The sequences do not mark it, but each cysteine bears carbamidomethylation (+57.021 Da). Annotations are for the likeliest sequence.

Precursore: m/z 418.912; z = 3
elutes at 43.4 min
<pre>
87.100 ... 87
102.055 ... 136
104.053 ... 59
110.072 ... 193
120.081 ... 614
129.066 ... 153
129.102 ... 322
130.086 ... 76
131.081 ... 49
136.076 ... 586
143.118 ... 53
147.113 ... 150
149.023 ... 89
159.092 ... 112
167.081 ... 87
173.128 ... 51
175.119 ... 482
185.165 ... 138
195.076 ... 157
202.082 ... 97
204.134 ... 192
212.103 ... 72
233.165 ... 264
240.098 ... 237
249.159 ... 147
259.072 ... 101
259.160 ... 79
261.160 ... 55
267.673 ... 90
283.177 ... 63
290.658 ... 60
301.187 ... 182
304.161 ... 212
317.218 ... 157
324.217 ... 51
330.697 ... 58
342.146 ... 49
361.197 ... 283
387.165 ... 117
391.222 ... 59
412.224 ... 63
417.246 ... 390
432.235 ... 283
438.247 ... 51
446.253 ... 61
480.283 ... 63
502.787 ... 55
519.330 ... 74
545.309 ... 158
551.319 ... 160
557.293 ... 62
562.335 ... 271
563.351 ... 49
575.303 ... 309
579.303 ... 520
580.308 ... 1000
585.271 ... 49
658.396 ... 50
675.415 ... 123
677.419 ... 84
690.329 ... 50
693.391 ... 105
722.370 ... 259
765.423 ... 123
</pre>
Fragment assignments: 175.119 y1, 304.161 y2, 417.246 y3, 580.308 y4, 290.658 y4++, 693.391 y5, 562.335 b4, 675.415 b5, 283.177 b2-NH3, 545.309 b4-NH3, 658.396 b5-NH3, 102.055 imm E, 136.076 imm Y
Suggested sequence: KK[Carbamyl]YVIYIER
Chance of being right: 85%
Alternatives: something unlisted (15%)
Mods: carbamylation on K2; Elemental formula: C59H95N15O15; Calculated mass: 1253.7132 Da; Matched intensity: 34%; Bonds covered: 5 of 8; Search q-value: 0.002; Residues whose order the peaks leave open: K1-V4

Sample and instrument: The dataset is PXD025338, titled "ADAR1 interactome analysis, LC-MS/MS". Sample from Homo sapiens. Experimental condition: strain: HEK-293T; material: cells. The protease here was trypsin. Fragmentation: HCD; instrument: Q Exactive.